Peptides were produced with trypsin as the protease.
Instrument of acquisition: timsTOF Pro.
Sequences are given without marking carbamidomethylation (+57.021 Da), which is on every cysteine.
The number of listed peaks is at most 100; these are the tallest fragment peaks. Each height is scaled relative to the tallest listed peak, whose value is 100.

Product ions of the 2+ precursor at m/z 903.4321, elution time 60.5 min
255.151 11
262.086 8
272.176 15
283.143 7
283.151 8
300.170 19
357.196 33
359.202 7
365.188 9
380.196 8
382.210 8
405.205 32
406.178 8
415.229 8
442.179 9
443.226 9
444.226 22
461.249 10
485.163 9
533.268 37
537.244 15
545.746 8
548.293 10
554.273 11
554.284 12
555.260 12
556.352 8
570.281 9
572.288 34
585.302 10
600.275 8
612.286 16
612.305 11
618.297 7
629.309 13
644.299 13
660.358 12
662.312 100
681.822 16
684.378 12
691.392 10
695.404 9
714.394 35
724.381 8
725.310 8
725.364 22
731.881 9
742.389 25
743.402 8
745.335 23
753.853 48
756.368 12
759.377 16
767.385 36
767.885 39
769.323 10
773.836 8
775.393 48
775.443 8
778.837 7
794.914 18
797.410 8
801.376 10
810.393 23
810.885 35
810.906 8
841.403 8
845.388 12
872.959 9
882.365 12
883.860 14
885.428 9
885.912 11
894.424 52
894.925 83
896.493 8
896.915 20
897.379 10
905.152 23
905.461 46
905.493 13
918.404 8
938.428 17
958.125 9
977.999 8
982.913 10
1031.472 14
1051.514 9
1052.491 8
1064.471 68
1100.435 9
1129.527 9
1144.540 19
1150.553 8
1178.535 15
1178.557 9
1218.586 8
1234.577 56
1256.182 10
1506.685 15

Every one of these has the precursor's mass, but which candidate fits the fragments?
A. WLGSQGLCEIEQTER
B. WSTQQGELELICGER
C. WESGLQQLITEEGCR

WLGSQGLCEIEQTER, listed as A. A count of matched b and y ions gives 18 for A, 1 for B and 1 for C.

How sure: firm, 99%
Fragment assignments:
- 405.205: y3
- 533.268: y4
- 662.312: y5
- 775.393: y6
- 1064.471: y8
- 1234.577: y10
- 681.822: y11++
- 1506.685: y13
- 753.853: y13++
- 810.393: y14++
- 300.170: b2
- 357.196: b3
- 444.226: b4
- 572.288: b5
- 629.309: b6
- 742.389: b7
- 1031.472: b9
- 1144.540: b10
- 644.299: y5-H2O
- 745.335: y13-NH3++
- 801.376: y14-H2O++
- 554.273: b5-H2O
- 555.260: b5-NH3
- 612.286: b6-NH3
- 724.381: b7-H2O
- 725.364: b7-NH3
- 272.176: a2
- 714.394: a7
- 894.424: precursor-H2O++
- 894.925: precursor-NH3++